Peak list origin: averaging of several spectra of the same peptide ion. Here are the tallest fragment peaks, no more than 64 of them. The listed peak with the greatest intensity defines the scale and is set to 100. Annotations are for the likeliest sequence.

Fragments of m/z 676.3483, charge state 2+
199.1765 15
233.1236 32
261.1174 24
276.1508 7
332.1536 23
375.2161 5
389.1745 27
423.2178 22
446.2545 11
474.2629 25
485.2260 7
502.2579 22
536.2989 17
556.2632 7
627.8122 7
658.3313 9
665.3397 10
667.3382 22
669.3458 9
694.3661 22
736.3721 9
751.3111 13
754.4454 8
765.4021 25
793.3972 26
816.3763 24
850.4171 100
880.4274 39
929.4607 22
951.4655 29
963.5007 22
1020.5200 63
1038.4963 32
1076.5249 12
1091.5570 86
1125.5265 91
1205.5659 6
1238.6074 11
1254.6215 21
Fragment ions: a2 = 233.1236 | b2 = 261.1174 | y2 = 276.1508 | b3 = 332.1536 | b4 = 389.1745 | y3 = 423.2178 | a5 = 474.2629 | b5 = 502.2579 | y4 = 536.2989 | y12++ = 627.8122 | y5 = 665.3397 | precursor-H2O++ = 667.3382 | y6 = 736.3721 | y7 = 793.3972 | b9 = 816.3763 | y8 = 850.4171 | b10 = 929.4607 | y9 = 963.5007 | y10 = 1020.5200 | b11 = 1076.5249 | y11 = 1091.5570 | b12 = 1205.5659 | y12 = 1254.6215
Top hit: PYAGLGGAEIFEK, 99%
Mods: none
Formula: C63H94N14O19
Calculated mass: 1350.6820 Da
Stretches of unproven order: none

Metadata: The analysed material came from Zea mays. MS/MS fragmentation: CID.